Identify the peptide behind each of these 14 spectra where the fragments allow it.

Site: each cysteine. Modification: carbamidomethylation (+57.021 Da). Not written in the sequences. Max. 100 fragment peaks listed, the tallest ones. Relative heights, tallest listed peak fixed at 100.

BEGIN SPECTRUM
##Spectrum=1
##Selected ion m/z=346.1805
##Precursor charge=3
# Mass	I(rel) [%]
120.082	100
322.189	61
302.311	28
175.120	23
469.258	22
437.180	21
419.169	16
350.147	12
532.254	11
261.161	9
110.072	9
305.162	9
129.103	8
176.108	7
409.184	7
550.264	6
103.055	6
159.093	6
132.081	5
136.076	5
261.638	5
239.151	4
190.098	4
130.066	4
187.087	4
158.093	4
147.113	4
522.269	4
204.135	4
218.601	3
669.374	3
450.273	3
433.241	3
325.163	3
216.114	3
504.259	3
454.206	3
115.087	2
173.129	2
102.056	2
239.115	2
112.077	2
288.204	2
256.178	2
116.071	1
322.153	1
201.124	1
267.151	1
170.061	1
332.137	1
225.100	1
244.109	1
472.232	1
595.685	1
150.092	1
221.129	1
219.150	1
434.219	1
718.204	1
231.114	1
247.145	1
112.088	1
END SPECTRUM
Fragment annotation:
102.06 → a1+
110.07 → immonium H
112.09 → immonium R-NH3
120.08 → immonium F
158.09 → y1-NH3+
173.13 → SL-CO internal
175.12 → y1+
201.12 → SL internal
225.10 → HS internal
239.12 → TH internal
261.16 → LF internal
305.16 → y2-NH3+
322.19 → y2+
350.15 → b3-H2O+
437.18 → b4-H2O+
469.26 → y3+
550.26 → b5-H2O+
669.37 → y5+
ID: ETHSLFFR [75%] / another sequence or form [25%]

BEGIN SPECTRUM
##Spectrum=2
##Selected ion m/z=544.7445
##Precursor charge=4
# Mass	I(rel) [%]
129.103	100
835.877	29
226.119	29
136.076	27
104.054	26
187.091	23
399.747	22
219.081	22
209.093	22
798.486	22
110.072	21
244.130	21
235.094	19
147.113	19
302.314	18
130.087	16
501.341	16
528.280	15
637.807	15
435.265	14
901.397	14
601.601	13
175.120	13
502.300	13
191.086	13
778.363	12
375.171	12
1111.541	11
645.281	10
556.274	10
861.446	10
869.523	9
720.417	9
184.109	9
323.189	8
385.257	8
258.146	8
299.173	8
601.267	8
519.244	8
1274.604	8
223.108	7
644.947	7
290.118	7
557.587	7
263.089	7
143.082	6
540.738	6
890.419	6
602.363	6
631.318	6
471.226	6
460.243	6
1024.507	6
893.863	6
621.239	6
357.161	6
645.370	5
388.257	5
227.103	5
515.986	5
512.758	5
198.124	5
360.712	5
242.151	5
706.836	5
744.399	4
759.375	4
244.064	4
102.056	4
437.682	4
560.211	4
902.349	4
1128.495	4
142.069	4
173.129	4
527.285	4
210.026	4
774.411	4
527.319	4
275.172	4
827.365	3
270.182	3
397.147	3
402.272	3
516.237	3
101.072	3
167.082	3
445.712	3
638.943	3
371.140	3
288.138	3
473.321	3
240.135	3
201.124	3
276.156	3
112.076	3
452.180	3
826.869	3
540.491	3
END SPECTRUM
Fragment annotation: no assignments
ID: none found

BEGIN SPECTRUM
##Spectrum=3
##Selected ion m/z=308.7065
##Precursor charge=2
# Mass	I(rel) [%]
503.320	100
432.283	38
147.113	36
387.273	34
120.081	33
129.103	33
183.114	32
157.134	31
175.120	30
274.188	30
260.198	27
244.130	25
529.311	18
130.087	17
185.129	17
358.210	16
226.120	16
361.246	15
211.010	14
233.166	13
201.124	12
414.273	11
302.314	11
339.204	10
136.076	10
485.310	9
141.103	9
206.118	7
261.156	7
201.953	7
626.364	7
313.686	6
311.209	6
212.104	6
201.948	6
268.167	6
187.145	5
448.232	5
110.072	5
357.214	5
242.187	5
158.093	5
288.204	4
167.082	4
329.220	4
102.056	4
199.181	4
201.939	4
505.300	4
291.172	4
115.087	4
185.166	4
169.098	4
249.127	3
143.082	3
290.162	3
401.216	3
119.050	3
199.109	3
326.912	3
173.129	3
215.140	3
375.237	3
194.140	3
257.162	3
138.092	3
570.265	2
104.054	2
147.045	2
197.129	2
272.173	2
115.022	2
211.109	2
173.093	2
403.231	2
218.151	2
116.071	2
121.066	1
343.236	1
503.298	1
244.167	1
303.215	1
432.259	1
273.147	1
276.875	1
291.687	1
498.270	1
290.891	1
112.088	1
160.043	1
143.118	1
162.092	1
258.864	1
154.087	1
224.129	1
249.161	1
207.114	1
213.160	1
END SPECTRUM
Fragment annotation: no assignments
ID: unknown

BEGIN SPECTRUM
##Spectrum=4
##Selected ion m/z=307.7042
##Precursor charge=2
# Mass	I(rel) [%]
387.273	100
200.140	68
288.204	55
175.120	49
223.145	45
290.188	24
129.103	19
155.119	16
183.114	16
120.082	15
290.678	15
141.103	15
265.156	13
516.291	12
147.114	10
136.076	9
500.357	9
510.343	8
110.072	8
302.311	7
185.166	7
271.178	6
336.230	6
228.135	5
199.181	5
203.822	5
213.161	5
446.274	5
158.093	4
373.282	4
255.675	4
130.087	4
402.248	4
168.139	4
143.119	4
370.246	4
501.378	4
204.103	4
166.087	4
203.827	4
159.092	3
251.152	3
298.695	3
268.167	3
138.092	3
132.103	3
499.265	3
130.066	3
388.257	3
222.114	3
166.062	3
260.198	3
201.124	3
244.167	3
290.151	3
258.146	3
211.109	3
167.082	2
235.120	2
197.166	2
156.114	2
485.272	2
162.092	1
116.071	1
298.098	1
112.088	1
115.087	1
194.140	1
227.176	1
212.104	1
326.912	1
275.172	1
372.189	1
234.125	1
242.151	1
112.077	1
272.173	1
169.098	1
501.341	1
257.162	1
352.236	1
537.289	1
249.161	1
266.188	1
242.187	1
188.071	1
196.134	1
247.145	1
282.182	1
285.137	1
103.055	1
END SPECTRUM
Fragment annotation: no assignments
ID: unassigned

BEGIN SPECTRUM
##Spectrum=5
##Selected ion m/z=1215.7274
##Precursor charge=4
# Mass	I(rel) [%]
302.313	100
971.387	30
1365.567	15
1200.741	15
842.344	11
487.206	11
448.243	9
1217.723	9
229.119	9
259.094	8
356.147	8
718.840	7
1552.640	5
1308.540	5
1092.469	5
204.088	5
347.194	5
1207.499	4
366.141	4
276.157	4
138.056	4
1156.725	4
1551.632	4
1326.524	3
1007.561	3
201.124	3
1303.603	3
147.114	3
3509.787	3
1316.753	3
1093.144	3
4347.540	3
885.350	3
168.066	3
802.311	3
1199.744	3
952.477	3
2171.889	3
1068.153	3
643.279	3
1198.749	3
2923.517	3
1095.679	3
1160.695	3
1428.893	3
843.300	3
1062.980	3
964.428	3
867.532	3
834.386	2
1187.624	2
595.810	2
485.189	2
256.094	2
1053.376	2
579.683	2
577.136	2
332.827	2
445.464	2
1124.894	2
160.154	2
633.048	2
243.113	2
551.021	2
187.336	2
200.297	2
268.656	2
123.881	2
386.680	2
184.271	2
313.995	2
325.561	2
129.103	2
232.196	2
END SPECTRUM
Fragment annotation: no assignments
ID: unknown

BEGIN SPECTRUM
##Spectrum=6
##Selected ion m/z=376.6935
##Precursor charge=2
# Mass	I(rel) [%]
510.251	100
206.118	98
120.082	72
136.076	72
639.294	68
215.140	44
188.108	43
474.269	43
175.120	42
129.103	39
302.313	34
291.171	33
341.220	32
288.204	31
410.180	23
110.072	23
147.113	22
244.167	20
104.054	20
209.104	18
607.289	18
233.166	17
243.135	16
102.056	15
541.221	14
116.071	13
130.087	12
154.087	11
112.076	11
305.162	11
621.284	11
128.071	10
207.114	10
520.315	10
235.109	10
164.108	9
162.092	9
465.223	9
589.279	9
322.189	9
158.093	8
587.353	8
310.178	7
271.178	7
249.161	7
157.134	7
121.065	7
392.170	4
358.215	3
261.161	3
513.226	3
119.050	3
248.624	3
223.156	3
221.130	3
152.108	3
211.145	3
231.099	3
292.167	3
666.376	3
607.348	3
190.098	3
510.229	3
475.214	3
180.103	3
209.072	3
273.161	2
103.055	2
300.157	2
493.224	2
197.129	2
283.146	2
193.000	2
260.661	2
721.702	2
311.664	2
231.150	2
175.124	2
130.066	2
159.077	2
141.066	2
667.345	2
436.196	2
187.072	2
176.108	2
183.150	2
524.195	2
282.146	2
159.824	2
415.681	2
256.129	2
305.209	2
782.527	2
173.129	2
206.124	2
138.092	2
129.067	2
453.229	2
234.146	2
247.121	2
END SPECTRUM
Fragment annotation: no assignments
ID: not identified

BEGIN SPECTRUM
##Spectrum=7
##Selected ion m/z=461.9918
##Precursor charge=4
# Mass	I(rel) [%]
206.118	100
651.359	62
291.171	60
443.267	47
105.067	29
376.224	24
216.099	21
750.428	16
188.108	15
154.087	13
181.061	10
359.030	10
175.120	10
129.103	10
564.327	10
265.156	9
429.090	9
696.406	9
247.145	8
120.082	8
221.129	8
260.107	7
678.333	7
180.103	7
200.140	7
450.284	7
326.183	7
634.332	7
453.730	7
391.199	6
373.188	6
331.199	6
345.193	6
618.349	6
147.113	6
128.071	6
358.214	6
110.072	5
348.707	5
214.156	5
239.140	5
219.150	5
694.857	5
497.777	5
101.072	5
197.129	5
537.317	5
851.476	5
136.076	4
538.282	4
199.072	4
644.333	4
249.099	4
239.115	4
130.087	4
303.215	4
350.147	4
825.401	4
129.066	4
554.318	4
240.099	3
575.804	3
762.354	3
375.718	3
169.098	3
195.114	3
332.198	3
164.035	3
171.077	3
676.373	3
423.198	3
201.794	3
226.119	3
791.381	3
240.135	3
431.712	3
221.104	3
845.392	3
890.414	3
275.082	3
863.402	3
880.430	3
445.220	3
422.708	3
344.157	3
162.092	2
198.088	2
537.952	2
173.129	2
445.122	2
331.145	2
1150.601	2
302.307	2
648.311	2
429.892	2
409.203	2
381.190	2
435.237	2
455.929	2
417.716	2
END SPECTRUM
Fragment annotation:
101.07 → immonium Q
110.07 → immonium H
120.08 → immonium F
175.12 → y1+
198.09 → b2-H2O+
199.07 → b2-NH3+
216.10 → b2+
303.22 → y2+
326.18 → y5++
344.16 → b3+
375.72 → y6++
429.89 → y11+++
431.71 → b8-H2O++
450.28 → y3+
564.33 → y4+
575.80 → y10++
634.33 → y5-NH3+
644.33 → y11++
651.36 → y5+
694.86 → y12++
750.43 → y6+
851.48 → y7+
863.40 → b8-NH3+
880.43 → b8+
1150.60 → y10+
ID: SQQITHANNTVSNFKR [99%]
Order taken from the database: S1-Q2, A7-N8

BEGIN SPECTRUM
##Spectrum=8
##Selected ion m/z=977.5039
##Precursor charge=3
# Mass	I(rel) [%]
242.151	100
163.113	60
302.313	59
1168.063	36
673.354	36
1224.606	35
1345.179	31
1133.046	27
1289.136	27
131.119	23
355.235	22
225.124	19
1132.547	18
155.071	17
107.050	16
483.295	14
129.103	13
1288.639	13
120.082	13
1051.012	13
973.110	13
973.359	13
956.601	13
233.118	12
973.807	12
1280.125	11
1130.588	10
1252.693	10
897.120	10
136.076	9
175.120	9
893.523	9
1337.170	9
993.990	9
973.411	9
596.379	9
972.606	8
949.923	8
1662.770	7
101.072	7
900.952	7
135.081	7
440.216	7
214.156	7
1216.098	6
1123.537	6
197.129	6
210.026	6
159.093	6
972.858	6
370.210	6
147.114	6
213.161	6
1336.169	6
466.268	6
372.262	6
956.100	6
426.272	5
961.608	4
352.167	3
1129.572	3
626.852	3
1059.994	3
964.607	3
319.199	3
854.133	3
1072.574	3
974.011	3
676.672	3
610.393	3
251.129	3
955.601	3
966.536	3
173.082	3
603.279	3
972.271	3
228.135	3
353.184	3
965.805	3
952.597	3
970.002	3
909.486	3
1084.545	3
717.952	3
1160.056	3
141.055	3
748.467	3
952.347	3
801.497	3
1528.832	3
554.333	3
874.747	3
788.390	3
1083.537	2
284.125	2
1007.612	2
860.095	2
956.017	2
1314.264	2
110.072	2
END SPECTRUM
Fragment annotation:
101.07 → immonium Q
110.07 → immonium H
120.08 → immonium F
129.10 → y1-H2O+
136.08 → immonium Y
147.11 → y1+
159.09 → immonium W
214.16 → a2+
225.12 → b2-NH3+
242.15 → b2+
319.20 → y3+
355.24 → b3+
370.21 → QLQ internal
426.27 → LQLA internal
466.27 → b4-NH3+
483.30 → b4+
596.38 → b5+
673.35 → y6+
897.12 → y22+++
900.95 → y15++
993.99 → y16++
1051.01 → y17++
1072.57 → y9+
1123.54 → y18-H2O++
1129.57 → b18++
1132.55 → y18++
1133.05 → y18++ iso1
1168.06 → y19++
1216.10 → y20-NH3++
1224.61 → y20++
1280.13 → y21-NH3++
1288.64 → y21++
1289.14 → y21++ iso1
1336.17 → y22-H2O++
1345.18 → y22++
ID: LQLQLAYNWHFELSDRKDPQETAK [99%]
Order taken from the database: L1-Q2, H10-D15, R16-D18, P19-E21, T22-A23

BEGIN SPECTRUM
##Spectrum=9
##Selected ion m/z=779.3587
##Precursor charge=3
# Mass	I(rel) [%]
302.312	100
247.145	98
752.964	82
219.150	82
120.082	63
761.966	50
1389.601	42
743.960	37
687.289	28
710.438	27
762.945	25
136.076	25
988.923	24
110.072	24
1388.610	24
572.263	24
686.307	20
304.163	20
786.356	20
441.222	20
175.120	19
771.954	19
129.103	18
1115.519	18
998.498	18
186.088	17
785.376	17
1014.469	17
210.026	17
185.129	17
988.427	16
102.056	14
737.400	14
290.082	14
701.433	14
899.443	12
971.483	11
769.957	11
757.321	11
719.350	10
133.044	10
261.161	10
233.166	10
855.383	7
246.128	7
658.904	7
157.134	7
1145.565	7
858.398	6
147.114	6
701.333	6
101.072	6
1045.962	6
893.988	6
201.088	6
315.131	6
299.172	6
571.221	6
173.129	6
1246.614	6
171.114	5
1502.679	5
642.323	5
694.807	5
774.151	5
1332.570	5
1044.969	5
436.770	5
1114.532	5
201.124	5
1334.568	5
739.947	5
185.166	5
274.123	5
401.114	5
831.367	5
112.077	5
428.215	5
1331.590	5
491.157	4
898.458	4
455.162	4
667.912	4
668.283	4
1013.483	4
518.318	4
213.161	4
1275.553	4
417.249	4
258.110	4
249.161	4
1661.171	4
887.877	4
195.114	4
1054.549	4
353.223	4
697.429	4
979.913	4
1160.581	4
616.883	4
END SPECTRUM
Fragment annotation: no assignments
ID: no confident match

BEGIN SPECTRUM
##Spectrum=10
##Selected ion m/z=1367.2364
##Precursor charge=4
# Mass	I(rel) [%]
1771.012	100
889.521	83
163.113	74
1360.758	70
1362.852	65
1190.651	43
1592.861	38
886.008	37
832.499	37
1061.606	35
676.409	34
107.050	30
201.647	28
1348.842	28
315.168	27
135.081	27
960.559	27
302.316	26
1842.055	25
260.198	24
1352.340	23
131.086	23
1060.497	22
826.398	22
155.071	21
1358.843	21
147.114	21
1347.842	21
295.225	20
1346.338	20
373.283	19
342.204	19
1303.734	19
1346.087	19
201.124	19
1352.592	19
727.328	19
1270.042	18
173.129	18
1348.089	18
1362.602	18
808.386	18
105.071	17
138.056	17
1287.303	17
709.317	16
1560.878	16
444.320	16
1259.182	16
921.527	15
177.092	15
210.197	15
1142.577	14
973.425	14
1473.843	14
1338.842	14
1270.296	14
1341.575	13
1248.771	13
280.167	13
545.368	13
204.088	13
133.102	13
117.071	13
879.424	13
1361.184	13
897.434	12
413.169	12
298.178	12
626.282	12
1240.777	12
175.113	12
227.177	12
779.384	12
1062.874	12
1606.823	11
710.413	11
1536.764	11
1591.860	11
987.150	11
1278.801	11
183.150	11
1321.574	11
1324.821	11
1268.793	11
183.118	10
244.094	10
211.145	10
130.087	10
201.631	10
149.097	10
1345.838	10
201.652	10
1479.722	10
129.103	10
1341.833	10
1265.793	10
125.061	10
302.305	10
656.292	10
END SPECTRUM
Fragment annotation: no assignments
ID: no peptide assigned

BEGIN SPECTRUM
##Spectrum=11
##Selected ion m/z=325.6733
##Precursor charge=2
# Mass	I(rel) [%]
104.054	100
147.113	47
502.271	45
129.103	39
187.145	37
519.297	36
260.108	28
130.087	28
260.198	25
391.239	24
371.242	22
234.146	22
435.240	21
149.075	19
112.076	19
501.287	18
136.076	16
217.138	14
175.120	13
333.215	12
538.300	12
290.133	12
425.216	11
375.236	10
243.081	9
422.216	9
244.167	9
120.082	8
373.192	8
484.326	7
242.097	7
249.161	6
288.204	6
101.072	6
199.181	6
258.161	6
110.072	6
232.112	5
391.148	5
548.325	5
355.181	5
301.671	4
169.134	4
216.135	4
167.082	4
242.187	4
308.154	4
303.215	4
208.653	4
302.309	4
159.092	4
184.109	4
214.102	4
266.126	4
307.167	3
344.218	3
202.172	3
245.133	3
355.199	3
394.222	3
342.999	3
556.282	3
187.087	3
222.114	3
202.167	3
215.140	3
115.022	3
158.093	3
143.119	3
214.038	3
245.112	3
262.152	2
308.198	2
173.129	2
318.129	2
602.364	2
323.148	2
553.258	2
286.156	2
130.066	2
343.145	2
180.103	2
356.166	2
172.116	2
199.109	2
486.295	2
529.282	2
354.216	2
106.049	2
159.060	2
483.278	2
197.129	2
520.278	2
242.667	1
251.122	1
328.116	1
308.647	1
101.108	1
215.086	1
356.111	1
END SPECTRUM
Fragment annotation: no assignments
ID: not identified

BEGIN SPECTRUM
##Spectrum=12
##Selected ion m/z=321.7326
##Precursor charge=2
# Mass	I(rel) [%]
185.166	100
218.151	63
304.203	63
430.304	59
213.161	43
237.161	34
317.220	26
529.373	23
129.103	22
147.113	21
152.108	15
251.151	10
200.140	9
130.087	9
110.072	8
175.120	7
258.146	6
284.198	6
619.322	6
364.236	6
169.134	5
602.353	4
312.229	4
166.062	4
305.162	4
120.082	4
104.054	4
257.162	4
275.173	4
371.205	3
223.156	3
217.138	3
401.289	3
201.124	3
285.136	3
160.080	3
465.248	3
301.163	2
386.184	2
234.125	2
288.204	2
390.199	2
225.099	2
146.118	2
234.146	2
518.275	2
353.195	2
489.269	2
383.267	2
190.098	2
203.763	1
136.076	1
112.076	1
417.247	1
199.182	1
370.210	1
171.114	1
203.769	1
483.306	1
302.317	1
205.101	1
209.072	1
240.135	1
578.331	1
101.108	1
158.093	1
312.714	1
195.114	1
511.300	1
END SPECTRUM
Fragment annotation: no assignments
ID: no confident match

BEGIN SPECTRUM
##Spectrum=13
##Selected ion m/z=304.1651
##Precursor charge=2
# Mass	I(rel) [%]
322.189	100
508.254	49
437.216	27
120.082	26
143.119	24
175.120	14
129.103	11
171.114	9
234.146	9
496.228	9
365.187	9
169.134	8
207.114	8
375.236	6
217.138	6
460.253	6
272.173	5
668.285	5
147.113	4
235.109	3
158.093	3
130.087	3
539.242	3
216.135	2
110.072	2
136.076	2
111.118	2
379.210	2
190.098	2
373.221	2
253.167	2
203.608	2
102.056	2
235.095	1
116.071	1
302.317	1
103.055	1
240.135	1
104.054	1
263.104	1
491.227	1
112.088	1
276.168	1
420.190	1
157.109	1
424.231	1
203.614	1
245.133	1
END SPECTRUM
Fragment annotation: no assignments
ID: unidentified

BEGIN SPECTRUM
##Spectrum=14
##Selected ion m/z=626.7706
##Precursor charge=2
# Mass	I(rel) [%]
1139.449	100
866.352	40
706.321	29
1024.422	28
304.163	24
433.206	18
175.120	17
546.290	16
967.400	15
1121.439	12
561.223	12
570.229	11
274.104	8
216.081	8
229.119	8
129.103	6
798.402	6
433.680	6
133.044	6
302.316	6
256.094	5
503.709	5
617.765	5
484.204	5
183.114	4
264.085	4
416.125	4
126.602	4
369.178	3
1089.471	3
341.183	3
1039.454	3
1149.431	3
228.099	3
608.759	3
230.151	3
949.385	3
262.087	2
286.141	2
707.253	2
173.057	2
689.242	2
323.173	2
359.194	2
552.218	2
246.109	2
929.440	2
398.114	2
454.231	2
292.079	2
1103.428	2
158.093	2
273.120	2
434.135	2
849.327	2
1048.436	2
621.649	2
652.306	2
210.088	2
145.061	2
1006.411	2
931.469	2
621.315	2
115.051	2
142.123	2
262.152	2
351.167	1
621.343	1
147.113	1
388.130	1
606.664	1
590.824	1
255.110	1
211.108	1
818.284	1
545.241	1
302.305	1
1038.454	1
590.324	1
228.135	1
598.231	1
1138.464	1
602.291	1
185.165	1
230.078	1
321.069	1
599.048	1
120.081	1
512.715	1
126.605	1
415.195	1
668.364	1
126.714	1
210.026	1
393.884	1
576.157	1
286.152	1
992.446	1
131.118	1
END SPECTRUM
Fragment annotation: no assignments
ID: no confident match

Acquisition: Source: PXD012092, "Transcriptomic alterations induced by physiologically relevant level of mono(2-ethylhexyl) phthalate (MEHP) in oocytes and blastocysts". In terms of species, the sample is from Bos taurus. The study tests whether a physiologically relevant residual level of MEHP (20 nM) during in vitro maturation of bovine oocytes alters the oocytes and the blastocysts derived from them. The oocytes were matured with or without MEHP for 22 h, and a feasibility proteomic comparison was made on pools of 200 mature oocytes per group (control and MEHP). The sample: material: in vitro matured oocytes (pool of 200). Protease: trypsin. Data acquired on Q Exactive.